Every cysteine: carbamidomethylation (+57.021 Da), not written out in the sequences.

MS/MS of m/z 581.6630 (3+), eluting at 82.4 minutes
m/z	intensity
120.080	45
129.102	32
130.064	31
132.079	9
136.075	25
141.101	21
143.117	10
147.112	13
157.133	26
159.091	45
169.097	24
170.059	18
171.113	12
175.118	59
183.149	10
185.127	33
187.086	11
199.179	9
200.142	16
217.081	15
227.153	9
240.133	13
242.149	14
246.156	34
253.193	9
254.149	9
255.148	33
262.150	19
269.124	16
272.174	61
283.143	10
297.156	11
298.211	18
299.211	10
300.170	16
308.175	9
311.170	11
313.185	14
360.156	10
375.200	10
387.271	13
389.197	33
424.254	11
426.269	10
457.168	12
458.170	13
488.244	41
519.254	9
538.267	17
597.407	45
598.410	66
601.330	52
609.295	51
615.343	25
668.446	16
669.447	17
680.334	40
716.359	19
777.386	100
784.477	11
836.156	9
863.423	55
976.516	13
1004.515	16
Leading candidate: IAIIGASIGGLPAAYEAR
Match confidence: 99%
Runners-up: none in contention
Calculated mass: 1741.9727 Da | Backbone bonds with an ion: 10 of 17 | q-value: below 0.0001 | Source protein: Sulfide-quinone reductase (sqr, A0A0K2GHC5) | Protein positions: 4-21 | Order taken from the database: I1-A2, I4-I8, G9-L11
Assigned peaks:
* 175.118 = y1
* 246.156 = y2
* 375.200 = y3
* 538.267 = y4
* 609.295 = y5
* 680.334 = y6
* 777.386 = y7
* 389.197 = y7^2
* 1004.515 = y10
* 185.127 = b2
* 298.211 = b3
* 157.133 = a2
* 240.133 = int PAA
* 242.149 = int IGA
* 136.075 = imm Y
Likely co-fragmented peptide: WLFDIPESR, charge 2, m/z 581.80; its peaks: y2 262.150, b2 300.170, y4 488.244, y5 601.330, y6 716.359, y7 863.423

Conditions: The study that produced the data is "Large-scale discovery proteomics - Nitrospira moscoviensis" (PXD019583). The sample originates from Nitrospira moscoviensis. Sample conditions: run type: fraction series; strain: M-1; genome: NZ_CP011801.1; material: cells; medium: NOB mineral salts medium with nitrite; setting: membrane bioreactor, steady state; extract: soluble protein fraction, high pH reversed-phase fractionated; fraction: high pH fraction 6. enzyme=trypsin. These spectra were measured on Q Exactive.